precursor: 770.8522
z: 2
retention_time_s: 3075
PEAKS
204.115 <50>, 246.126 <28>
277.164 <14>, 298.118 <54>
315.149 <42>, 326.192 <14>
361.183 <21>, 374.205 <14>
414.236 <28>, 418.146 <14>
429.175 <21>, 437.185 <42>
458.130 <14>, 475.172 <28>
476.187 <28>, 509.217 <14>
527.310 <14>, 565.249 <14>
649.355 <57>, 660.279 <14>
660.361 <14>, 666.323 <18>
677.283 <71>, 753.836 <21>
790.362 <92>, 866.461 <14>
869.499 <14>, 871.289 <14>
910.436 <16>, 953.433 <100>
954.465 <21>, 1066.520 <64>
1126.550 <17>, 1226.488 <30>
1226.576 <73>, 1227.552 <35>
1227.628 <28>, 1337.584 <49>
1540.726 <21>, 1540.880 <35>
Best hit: WQC(+57.02)IYISNDADR
Certainty: fairly confident
Mods: carbamidomethylation on C3 | Theoretical neutral mass: 1539.6776 Da | Error: +7.9 ppm | Share of listed intensity explained: 44% | Backbone bonds with an ion: 6 of 11 | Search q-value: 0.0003 | Protein: Calpain small subunit 1-like (capn4, A0A060WNL8) | Species: Oncorhynchus mykiss | Neutral mass: 1539.690 Da
Interpreted peaks:
mz,ion
298.12,b2-NH3
315.15,b2
361.18,y3
437.19,internal C(+57.02)IY
475.17,b3
677.28,y6
790.36,y7
953.43,y8
1066.52,y9
1337.58,y11-NH3

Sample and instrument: Organism: Oncorhynchus mykiss. The sample: material: posterior intestinal mucosa; treatment: mock exposure (sterile tryptic soya broth); time: 3 days post exposure; extract: FASP tryptic digest. Enzyme: trypsin. The mass spectrometer was TripleTOF 5600.